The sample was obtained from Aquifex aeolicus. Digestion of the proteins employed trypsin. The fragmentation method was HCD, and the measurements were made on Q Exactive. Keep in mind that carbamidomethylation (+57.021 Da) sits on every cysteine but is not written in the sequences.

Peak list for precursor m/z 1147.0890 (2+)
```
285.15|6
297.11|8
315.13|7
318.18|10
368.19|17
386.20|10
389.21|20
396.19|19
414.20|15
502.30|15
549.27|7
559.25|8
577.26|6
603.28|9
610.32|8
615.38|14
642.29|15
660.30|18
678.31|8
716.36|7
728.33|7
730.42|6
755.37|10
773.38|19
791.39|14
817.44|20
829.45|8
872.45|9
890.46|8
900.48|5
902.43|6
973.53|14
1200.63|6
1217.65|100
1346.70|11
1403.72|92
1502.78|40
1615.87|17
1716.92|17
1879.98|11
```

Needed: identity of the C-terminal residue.
Lysine [K].

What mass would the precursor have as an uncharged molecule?
2292.163 Da, calculated as (m/z − 1.00728) × 2.

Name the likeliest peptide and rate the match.
EAGGVYTLVGEPFGVSDIIAGNK
P(correct): 0.99

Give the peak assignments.
b4+ 315.13 | y3+ 318.18 | a5+ 386.20 | y4+ 389.21 | b5-H2O+ 396.19 | b5+ 414.20 | y5+ 502.30 | a6+ 549.27 | b6-H2O+ 559.25 | b6+ 577.26 | int(PFGVSD) 603.28 | y6+ 615.38 | b7-H2O+ 660.30 | b7+ 678.31 | b8-H2O+ 773.38 | b8+ 791.39 | y8+ 817.44 | b9-H2O+ 872.45 | b9+ 890.46 | y10+ 973.53 | y12-NH3+ 1200.63 | y12+ 1217.65 | y13+ 1346.70 | y14+ 1403.72 | y15+ 1502.78 | y16+ 1615.87 | y17+ 1716.92 | y18+ 1879.98

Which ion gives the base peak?
m/z 1217.65: y12+, the last 12 residues (PFGVSDIIAGNK), charge 1+.